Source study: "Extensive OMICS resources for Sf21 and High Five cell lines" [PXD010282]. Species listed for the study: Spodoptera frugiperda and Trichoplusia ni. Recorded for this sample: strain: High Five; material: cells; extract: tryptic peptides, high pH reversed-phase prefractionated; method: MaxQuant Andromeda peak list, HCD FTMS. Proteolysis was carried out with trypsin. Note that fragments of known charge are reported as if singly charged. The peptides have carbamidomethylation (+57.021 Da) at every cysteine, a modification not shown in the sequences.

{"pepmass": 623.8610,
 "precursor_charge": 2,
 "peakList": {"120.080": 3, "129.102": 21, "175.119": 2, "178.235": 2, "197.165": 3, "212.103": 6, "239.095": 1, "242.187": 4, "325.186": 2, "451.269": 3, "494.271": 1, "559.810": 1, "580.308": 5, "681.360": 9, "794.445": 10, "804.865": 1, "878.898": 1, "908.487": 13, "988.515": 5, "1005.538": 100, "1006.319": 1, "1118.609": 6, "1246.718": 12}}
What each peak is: 175.12 = y1 +R; 451.27 = y3 +IY; 580.31 = y4 +E; 681.36 = y5 +T; 794.45 = y6 +L; 908.49 = y7 +N; 1005.54 = y8 +P; 1118.61 = y9 +L; 559.81 = y9(2+); 242.19 = b2 +KL; 988.52 = y8-NH3; 494.27 = y8-H2O(2+); 1246.72 = precursor; 212.10 = int. PN; 325.19 = int. LPN
Proposed peptide: KLPNLTEIYR (0.99)
Elemental formula: C57H95N15O16
Error: -0.5 ppm
Backbone bonds with an ion: 8 of 9
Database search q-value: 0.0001
Protein match: Uncharacterized protein LOC113496197 (LOC113496197, A0A7E5VS14)
Position in protein: 78-87
Protein's organism: Trichoplusia ni
Residues the ladder does not order: I8-Y9